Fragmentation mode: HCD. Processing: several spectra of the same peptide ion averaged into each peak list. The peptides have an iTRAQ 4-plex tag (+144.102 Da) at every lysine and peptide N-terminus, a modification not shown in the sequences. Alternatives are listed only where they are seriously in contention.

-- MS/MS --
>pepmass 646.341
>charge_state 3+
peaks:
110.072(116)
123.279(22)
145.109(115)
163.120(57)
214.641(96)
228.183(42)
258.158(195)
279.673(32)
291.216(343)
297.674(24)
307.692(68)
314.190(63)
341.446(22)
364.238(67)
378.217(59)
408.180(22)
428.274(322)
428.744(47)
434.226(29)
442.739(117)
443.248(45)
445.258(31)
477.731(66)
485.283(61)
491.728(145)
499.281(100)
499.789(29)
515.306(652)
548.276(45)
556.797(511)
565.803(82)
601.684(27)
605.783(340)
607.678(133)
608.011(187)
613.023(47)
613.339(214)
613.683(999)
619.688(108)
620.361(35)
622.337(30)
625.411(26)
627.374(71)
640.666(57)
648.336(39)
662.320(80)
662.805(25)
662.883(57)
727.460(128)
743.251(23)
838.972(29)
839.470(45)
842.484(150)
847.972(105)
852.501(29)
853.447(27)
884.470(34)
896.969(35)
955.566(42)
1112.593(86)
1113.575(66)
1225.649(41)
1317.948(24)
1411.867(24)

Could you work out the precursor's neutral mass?
1936.001 Da, obtained as 3 × (m/z − 1.00728).

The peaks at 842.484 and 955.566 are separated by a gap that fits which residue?
That is a gap of 113.082, so it matches leucine or isoleucine (L/I) (residue mass 113.084).

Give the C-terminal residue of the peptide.
Lysine, i.e. K.

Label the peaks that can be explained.
291.216: y1 +K
428.274: y2 +H
214.641: y2^2
515.306: y3 +S
258.158: y3^2
307.692: y4^2 +V
727.460: y5 +L
364.238: y5^2
842.484: y6 +D
955.566: y7 +L
853.447: y13^2
445.258: b3 +SGR
279.673: b4^2 +L
491.728: b7^2 +S[Phospho]QE
548.276: b8^2 +L
605.783: b9^2 +D
662.320: b10^2 +L
627.374: b5-H3PO4
314.190: b5-H3PO4^2
378.217: b6-H3PO4^2
884.470: b7-H3PO4
442.739: b7-H3PO4^2
499.281: b8-H3PO4^2
1112.593: b9-H3PO4
556.797: b9-H3PO4^2
1225.649: b10-H3PO4
613.339: b10-H3PO4^2
613.683: parent-H3PO4^3
640.666: parent-NH3^3
110.072: Imm-H
145.109: intact tag
443.248: b7-H3PO4^2 M+1
499.789: b8-H3PO4^2 M+1

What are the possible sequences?
SGRLS[Phospho]QELDLVSHK
Confidence in the match: highly likely

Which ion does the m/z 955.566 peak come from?
Ion: y7. m/z: 955.566. Corresponds to the last 7 residues (LDLVSHK), charge 1+.

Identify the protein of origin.
Nucleobindin-2 (Nucb2, P81117), residues 85 to 98.